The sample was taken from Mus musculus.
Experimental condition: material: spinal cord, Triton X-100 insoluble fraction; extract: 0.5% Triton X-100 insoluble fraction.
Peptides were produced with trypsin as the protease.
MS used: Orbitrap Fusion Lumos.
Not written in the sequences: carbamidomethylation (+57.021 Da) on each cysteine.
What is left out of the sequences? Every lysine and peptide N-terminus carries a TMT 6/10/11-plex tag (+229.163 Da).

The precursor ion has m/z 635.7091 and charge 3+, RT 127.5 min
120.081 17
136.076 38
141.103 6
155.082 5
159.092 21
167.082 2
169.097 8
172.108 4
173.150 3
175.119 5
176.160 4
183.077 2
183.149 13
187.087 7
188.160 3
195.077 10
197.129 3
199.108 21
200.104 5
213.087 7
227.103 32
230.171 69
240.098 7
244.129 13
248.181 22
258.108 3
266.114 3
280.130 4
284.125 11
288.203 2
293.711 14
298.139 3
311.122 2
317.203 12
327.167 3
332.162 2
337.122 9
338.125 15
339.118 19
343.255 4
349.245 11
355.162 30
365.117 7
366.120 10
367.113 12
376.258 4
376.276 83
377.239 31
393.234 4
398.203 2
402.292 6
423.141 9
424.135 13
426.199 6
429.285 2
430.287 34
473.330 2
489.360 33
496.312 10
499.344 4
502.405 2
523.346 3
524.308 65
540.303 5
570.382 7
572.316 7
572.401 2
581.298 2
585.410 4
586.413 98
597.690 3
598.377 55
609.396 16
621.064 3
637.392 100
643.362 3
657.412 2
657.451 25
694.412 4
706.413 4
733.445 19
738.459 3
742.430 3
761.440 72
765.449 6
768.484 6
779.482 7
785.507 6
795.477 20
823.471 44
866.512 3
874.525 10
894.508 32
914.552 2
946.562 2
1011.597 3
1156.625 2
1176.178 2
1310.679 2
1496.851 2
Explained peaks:
| m/z | ion |
|---|---|
| 376.28 | y1 +K |
| 489.36 | y2 +L |
| 586.41 | y3 +P |
| 293.71 | y3²⁺ |
| 657.45 | y4 +A |
| 785.51 | y5 +Q |
| 914.55 | y6 +E |
| 1011.60 | y7 +P |
| 377.24 | b1 +F |
| 524.31 | b2 +F |
| 637.39 | b3 +L |
| 823.47 | b4 +W |
| 894.51 | b5 +A |
| 768.48 | y5-NH3 |
| 349.25 | a1 |
| 496.31 | a2 |
| 609.40 | a3 |
| 795.48 | a4 |
| 866.51 | a5 |
| 141.10 | int. AP-CO |
| 169.10 | int. AP |
| 172.11 | int. QA-CO |
| 199.11 | int. PE-CO |
| 200.10 | int. QA |
| 227.10 | int. PE |
| 240.10 | int. EQ-H2O |
| 258.11 | int. EQ |
| 280.13 | int. APE-H2O |
| 298.14 | int. APE |
| 355.16 | int. PEQ |
| 426.20 | int. APEQ |
| 120.08 | immonium F |
| 159.09 | immonium W |
| 230.17 | whole tag |
Match: FFLWAPEQAPLK 99%
Explained intensity: 59%
Backbone bonds with an ion: 11 of 11
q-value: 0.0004
Protein match: Destrin (Dstn, Q9R0P5)
Residues: 101-112
Organism: Mus musculus
Neutral mass: 1904.105 Da
Order not fixed by the main ion series: none